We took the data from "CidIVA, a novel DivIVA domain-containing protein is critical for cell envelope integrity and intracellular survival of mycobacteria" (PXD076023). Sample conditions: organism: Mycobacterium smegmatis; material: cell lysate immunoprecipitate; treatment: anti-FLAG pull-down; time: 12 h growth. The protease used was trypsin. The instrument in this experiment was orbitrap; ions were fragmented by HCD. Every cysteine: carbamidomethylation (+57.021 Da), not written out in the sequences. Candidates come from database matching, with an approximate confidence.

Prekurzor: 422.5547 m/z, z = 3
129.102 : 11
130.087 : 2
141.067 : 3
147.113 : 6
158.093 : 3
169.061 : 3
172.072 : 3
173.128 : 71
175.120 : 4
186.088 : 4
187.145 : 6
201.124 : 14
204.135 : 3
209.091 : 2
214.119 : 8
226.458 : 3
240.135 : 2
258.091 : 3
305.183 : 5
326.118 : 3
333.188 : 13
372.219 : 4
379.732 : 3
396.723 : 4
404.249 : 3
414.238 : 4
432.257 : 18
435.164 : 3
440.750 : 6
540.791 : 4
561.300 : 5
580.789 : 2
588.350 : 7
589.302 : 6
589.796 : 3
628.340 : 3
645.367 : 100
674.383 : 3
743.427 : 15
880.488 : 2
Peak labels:
  147.113 y1 +K
  204.135 y2 +G
  305.183 y3 +T
  404.249 y4 +V
  743.427 y7 +PIE
  372.219 y7^2
  880.488 y8 +H
  440.750 y8^2
  540.791 y10^2 +AE
  186.088 b2 +AN
  129.102 y1-H2O
  130.087 y1-NH3
  589.302 y11-NH3^2
  169.061 b2-NH3
  158.093 a2
Call: ANAEHPIEVTGK, almost certain
Calculated mass: 1264.6412 Da | Matched intensity: 21% | Bonds covered: 7 of 11 | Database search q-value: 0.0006